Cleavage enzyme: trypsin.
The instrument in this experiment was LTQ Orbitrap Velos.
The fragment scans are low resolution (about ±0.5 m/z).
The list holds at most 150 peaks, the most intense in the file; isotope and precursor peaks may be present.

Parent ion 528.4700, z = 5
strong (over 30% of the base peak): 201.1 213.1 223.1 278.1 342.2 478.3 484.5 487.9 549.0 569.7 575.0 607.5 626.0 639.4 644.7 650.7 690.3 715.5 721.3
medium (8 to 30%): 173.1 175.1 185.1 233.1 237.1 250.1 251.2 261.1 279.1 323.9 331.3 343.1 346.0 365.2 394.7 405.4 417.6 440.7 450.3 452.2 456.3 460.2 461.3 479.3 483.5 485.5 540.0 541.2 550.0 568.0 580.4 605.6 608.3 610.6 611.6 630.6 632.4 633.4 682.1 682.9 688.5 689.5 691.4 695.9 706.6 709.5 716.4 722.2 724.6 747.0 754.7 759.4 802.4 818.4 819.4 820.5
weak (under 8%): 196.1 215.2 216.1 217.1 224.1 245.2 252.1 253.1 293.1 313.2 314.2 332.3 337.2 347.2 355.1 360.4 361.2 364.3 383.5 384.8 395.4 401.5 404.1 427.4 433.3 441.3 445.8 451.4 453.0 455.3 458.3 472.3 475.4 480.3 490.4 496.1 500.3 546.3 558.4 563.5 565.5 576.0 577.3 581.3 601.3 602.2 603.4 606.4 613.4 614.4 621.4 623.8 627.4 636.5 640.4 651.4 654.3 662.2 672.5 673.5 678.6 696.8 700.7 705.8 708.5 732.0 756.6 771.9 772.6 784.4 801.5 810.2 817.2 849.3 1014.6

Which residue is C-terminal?
R, that is, arginine.

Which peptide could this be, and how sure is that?
ISYNPDEPSKPSNIESATKNYKR [firm, 99%]

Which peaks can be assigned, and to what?
y19+++ (721.3), y8++ (484.5), y16+++ (607.5), b4+ (478.3), b6+ (690.3), y9++ (549.0), b13++ (715.5), b2+ (201.1), y17+++ (650.7), b4+ isotope (479.3), b7+ (819.4), y13++ (754.7), a2+ (173.1), b7-NH3+ (802.4), y4+ (580.4), y14++ (818.4), y1+ (175.1), b6+ isotope (691.4), b7+ isotope (820.5), b4-NH3+ (461.3), y6++ (405.4), b4-H2O+ (460.2), y4+ isotope (581.3), b3+ (364.3), y5+ (708.5)

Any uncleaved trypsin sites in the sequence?
The peptide has 2, after K19 and K22.

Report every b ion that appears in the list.
b2, b3, b4, b6, b7 and b13.